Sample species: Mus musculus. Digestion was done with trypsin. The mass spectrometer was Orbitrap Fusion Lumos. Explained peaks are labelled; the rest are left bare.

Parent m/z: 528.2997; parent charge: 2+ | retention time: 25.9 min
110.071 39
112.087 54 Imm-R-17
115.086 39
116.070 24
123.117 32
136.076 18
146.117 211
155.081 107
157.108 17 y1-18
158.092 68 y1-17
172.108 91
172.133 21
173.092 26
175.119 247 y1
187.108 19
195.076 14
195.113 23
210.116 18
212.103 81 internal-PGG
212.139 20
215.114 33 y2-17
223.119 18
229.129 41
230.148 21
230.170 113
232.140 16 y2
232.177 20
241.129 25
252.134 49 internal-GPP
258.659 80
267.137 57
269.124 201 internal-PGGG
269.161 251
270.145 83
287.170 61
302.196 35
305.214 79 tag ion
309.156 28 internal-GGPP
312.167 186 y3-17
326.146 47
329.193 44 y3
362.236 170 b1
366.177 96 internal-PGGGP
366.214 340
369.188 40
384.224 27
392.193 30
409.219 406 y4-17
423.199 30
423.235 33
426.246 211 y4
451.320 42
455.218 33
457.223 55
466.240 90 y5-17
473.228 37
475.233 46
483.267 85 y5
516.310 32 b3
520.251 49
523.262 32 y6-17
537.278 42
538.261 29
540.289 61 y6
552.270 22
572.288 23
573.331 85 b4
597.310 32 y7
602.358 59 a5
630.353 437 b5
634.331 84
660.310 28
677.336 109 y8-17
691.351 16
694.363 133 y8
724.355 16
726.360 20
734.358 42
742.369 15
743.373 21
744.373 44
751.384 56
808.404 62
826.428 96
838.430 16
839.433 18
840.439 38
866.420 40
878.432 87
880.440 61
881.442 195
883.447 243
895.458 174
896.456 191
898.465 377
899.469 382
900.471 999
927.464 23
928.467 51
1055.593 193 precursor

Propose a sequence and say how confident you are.
(tmtpro)-GPGGGPPGR, probability 0.99

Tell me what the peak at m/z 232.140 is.
The signal at m/z 232.140 is annotated y2: the last 2 residues (GR), charge 1+.

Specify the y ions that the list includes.
y1, y2, y3, y4, y5, y6, y7 and y8.

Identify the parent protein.
RNA binding motif protein 6 (Rbm6, S4R1W5), residues 1084 to 1092.

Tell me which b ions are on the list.
b1, b3, b4 and b5.